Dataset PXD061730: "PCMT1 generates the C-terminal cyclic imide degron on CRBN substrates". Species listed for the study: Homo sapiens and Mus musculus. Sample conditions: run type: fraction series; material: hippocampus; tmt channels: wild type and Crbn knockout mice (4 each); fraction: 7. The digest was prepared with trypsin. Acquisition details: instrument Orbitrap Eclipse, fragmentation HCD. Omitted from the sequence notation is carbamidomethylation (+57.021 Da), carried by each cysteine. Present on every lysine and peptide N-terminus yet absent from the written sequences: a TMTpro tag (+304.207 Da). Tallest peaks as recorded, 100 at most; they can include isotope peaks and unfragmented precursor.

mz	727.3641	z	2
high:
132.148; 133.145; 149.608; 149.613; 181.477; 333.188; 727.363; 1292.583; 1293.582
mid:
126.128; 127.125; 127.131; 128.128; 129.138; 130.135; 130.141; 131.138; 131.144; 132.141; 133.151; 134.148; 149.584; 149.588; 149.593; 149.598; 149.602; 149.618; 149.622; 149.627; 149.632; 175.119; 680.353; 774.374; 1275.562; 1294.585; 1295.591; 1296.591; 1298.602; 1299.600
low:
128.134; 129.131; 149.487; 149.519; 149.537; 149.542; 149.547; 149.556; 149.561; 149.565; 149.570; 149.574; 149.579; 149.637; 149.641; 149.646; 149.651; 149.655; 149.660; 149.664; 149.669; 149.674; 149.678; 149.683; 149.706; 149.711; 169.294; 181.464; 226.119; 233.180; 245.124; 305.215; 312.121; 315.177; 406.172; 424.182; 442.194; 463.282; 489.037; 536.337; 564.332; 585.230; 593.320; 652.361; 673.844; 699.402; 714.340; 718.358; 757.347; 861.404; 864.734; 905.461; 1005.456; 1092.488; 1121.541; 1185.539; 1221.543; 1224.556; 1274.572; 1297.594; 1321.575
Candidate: GSGSSPGATDASR
Probability: 0.99
Modified residues: only the fixed ones; Molecular formula: C51[13C]7H97N17[15N]2O24; Intensity explained: 42%; Cleavages seen: 7 of 12; Protein match: Protein phosphatase 1M (Ppm1m, Q8BU27); Taxon: Mus musculus; Precursor neutral mass: 1452.714 Da
Ions assigned: 126.128: reporter | 127.125: reporter | 127.131: reporter | 128.128: reporter | 128.134: reporter | 129.131: reporter | 129.138: reporter | 130.135: reporter | 130.141: reporter | 131.138: reporter | 131.144: reporter | 132.141: reporter | 132.148: reporter | 133.145: reporter | 133.151: reporter | 134.148: reporter | 175.119: y1 | 245.124: y2-NH3 | 305.215: cleaved tag | 315.177: y3-H2O | 333.188: y3 | 593.320: b4 | 652.361: a5 | 680.353: b5 | 718.358: parent-H2O++ | 727.363: parent++ | 757.347: y8-NH3 | 774.374: y8 | 861.404: y9 | 905.461: b8 | 1005.456: y11 | 1092.488: y12 | 1121.541: b10